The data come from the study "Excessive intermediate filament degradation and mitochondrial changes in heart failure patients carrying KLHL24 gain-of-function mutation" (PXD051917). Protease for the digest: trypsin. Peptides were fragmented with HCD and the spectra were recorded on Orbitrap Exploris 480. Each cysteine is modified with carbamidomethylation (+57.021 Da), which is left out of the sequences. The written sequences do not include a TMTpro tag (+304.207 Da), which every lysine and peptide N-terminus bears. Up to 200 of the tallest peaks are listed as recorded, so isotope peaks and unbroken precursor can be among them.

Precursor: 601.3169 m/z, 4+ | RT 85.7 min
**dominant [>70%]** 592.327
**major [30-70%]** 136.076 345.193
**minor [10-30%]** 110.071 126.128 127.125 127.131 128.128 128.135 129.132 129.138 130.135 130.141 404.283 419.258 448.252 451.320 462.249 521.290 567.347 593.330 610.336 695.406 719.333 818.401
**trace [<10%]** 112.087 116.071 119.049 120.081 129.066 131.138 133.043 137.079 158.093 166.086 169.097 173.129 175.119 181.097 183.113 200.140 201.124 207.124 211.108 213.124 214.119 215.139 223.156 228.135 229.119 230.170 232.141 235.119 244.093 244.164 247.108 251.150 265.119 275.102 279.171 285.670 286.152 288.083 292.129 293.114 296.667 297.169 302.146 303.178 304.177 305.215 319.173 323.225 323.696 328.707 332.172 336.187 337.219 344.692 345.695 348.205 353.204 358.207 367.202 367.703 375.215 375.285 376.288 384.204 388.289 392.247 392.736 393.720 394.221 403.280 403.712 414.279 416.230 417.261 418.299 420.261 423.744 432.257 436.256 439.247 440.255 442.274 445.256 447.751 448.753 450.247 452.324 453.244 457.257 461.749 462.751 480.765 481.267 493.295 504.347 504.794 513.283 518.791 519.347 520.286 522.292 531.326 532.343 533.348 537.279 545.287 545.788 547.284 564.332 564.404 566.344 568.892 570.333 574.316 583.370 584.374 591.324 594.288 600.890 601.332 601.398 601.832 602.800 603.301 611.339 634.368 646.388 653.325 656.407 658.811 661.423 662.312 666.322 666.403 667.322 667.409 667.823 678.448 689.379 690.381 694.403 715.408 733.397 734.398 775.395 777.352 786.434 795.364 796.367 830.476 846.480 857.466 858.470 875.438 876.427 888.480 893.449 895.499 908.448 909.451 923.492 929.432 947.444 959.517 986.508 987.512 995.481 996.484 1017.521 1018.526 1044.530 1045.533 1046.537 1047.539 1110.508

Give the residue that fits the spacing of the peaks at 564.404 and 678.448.
They sit 114.044 apart, and that matches asparagine (N) (residue mass 114.043).

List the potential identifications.
HQYINEDEYEVNLK, 99%

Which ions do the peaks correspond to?
110.071 -> immonium H, 126.128 -> reporter, 127.125 -> reporter, 127.131 -> reporter, 128.128 -> reporter, 128.135 -> reporter, 129.132 -> reporter, 129.138 -> reporter, 130.135 -> reporter, 130.141 -> reporter, 131.138 -> reporter, 136.076 -> immonium Y, 137.079 -> immonium Y iso1, 285.670 -> b2++, 305.215 -> intact tag, 367.202 -> b3++, 367.703 -> b3++ iso1, 414.279 -> a1, 423.744 -> b4++, 442.274 -> b1, 451.320 -> y1, 452.324 -> y1 iso1, 480.765 -> b5++, 481.267 -> b5++ iso1, 545.287 -> b6++, 545.788 -> b6++ iso1, 564.404 -> y2, 570.333 -> b2, 591.324 -> y7-NH3++, 594.288 -> b7-NH3++, 658.811 -> b8-NH3++, 661.423 -> y3-NH3, 667.322 -> b8++, 667.823 -> b8++ iso1, 678.448 -> y3, 733.397 -> b3, 734.398 -> b3 iso1, 846.480 -> b4, 908.448 -> y12-NH3++

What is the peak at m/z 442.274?
The m/z 442.274 peak is b1, meaning the first residue (H), charge 1+.